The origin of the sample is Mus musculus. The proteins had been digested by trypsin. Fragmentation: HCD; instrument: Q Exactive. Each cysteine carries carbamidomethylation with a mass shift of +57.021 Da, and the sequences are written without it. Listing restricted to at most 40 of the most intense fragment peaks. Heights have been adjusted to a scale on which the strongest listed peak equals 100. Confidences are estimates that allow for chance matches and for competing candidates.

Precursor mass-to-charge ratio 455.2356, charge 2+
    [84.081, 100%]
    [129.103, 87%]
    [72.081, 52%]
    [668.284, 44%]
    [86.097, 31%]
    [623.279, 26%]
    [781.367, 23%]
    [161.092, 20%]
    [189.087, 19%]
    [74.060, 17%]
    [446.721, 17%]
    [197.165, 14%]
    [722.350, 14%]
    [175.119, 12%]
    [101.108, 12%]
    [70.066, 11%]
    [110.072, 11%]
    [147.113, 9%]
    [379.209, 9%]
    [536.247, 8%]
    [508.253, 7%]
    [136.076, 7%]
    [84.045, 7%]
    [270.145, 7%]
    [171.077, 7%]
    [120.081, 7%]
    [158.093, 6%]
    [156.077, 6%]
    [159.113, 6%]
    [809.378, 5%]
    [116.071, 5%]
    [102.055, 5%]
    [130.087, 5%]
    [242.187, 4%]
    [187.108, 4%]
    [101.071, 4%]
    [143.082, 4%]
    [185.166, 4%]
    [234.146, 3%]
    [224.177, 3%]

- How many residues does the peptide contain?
  7 residues.

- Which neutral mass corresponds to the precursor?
  Result 908.457 Da; calc: (m/z − 1.00728) × 2.

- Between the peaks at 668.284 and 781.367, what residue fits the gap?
  A residue mass of 113.084, that of leucine or isoleucine (L/I), matches the observed gap of 113.083.

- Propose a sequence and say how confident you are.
  KICEGFR (confident)

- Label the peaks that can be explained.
  - 84.081: immonium K-17
- 668.284: y5
- 86.097: immonium L/I
- 781.367: y6
- 446.721: prec-17(2+)
- 175.119: y1
- 101.108: a1
- 379.209: y3
- 508.253: y4
- 84.045: immonium E-18
- 120.081: immonium F
- 158.093: y1-17
- 102.055: immonium E
- 242.187: b2
- 224.177: b2-18

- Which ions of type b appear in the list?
  b2.